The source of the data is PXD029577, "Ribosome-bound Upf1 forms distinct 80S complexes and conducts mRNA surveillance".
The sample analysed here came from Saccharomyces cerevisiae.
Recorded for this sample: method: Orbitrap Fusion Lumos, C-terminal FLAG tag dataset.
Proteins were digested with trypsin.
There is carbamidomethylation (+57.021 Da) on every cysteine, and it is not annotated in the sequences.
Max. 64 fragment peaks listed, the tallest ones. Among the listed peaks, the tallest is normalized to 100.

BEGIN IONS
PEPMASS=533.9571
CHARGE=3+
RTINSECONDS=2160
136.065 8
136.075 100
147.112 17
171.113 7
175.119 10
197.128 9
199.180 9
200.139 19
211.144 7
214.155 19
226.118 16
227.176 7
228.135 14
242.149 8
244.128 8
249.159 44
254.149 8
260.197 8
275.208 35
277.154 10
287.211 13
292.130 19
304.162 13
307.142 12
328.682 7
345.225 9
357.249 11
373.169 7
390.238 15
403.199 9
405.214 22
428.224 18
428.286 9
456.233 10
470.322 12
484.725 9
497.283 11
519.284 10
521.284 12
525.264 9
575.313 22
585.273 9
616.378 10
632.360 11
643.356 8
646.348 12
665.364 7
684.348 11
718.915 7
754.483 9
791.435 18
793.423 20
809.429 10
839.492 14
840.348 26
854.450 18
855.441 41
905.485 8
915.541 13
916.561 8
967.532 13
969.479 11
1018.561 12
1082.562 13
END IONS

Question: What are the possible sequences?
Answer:
1) LYQIINPDLM[Oxidation]HVK 99%

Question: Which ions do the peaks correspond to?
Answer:
m/z 147.112: y1
m/z 643.356: y5
m/z 855.441: y7
m/z 428.224: y7^2
m/z 969.479: y8
m/z 1082.562: y9
m/z 277.154: b2
m/z 405.214: b3
m/z 791.435: y7-CH4SO
m/z 905.485: y8-CH4SO
m/z 1018.561: y9-CH4SO
m/z 249.159: a2
m/z 136.075: imm(Y)
Likely co-fragmented peptide: TALHLEQYATEGLR [z=3] - y1 175.119, y3 345.225, y5 575.313, y6 646.348, b6 665.364, b7 793.423